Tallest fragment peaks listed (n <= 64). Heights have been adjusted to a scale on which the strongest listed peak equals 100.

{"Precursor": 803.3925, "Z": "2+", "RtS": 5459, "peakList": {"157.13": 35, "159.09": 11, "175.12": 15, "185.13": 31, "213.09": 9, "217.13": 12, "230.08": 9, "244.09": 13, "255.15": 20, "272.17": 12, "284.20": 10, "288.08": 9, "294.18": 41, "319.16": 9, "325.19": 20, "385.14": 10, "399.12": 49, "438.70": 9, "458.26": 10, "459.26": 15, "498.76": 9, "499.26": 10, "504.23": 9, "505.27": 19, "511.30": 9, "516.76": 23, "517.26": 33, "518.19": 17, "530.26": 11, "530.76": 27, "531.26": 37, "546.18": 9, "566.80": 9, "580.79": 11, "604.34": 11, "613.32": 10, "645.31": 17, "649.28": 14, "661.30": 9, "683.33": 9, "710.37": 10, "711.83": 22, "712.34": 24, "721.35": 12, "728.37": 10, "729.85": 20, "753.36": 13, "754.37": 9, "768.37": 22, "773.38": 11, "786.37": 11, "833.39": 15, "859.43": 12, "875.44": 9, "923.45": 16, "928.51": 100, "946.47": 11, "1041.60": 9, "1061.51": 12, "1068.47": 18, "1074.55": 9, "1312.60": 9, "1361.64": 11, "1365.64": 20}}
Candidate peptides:
* FPDGDKLYNFDFK - likely
Observed mass: 1604.770 Da
Assignments:
294.18 → y2
833.39 → y6
946.47 → y7
1361.64 → y11
729.85 → y12++
773.38 → b7
1312.60 → b11
217.13 → a2

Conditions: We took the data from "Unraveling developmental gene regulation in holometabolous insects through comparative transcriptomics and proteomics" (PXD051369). The analysed material came from Bombyx mori. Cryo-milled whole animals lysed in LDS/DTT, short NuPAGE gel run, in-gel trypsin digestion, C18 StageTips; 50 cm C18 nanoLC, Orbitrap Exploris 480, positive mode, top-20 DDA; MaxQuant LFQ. The sample: material: whole animal; time: egg, freshly laid (white); stage: egg. Enzymatic digestion was performed using trypsin. Data were collected with HCD fragmentation on Orbitrap Exploris 480.